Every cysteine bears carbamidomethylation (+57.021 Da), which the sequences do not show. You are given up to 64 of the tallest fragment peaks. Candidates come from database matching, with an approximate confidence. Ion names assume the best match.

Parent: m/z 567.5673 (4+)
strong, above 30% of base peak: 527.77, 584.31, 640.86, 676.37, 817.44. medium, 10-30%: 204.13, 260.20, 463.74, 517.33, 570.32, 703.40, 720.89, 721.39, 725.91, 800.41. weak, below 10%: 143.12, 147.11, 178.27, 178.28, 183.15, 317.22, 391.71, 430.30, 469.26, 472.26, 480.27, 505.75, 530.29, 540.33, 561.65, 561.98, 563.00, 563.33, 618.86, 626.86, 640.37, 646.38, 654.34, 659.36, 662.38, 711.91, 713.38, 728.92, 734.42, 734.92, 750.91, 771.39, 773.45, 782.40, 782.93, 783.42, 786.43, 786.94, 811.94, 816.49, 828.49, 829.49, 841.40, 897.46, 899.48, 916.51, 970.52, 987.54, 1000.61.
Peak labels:
676.37 → b12++
584.31 → b10++
640.86 → b11++
817.44 → y8
527.77 → b9++
703.40 → y7
725.91 → b13++
517.33 → y5
463.74 → b8++
800.41 → y8-NH3
204.13 → y2
317.22 → y3
970.52 → y10-NH3
987.54 → y10
147.11 → y1
916.51 → y9
899.48 → y9-NH3
646.38 → y6
430.30 → y4
782.93 → b14++
Match: DGRLRVNDQLIAVNGESLLGK (0.99)
Modifications: none
Calculated mass: 2266.2393 Da
Cleavages seen: 13 of 20
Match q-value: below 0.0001
Precursor neutral mass: 2266.240 Da
Order taken from the database: D1-D8

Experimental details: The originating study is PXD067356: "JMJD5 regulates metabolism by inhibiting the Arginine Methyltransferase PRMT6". The study covers Homo sapiens and Mus musculus. Conditions of this sample: genotype: JMJD5 catalytically dead mutant. The proteins had been digested by trypsin. Fragmentation by HCD; spectra measured on Orbitrap Fusion Lumos.